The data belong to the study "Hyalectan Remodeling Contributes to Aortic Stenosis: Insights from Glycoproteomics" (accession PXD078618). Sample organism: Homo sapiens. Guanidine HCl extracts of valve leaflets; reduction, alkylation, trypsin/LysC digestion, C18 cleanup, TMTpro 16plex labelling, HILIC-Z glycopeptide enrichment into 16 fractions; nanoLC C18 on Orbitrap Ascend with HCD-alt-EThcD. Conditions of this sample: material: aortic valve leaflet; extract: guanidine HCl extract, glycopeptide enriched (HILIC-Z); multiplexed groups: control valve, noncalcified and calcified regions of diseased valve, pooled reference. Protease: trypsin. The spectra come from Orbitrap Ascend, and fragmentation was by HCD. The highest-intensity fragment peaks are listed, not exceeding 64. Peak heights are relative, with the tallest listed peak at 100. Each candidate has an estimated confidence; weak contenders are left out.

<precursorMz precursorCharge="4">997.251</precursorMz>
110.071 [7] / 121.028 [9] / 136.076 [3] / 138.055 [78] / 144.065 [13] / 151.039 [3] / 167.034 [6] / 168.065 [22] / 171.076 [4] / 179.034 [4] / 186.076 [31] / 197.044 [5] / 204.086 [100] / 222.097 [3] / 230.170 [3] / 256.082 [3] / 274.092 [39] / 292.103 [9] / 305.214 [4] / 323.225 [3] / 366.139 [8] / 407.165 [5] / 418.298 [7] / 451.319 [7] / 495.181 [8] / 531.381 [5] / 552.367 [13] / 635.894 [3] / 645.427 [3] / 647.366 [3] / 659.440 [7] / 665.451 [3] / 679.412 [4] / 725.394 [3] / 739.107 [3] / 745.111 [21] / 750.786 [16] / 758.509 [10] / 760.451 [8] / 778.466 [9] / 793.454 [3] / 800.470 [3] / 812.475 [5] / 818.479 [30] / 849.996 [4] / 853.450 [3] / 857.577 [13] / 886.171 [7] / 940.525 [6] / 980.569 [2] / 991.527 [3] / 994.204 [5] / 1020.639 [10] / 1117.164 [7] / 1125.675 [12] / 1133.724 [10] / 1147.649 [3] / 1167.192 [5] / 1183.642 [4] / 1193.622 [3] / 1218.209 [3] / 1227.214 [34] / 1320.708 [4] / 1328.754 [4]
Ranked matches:
* [TMTpro]-LLQVVYLHSNNITK[TMTpro], glycosylated (about 1736 Da of glycan, composition uncertain), fairly confident
Precursor neutral mass: 3984.975 Da
Fragment annotation: 110.07 is imm. H; 136.08 is imm. Y; 138.06 is ox HexNAc fragment; 144.07 is ox HexNAc fragment; 168.07 is ox HexNAc-2H2O; 186.08 is ox HexNAc-H2O; 204.09 is ox HexNAc; 274.09 is ox NeuAc-H2O; 292.10 is ox NeuAc; 305.21 is cleaved tag; 366.14 is ox HexHexNAc; 418.30 is b1; 451.32 is y1; 531.38 is b2; 552.37 is y2; 635.89 is b8++; 659.44 is b3; 665.45 is y3; 679.41 is b9++; 750.79 is Y0+++; 758.51 is b4; 793.45 is b11++; 818.48 is Y1+++; 850.00 is b12++; 857.58 is b5; 886.17 is Y2+++; 980.57 is y6; 994.20 is Y4+++; 1020.64 is b6; 1125.68 is Y0++; 1133.72 is b7; 1227.21 is Y1++; 1328.75 is Y2++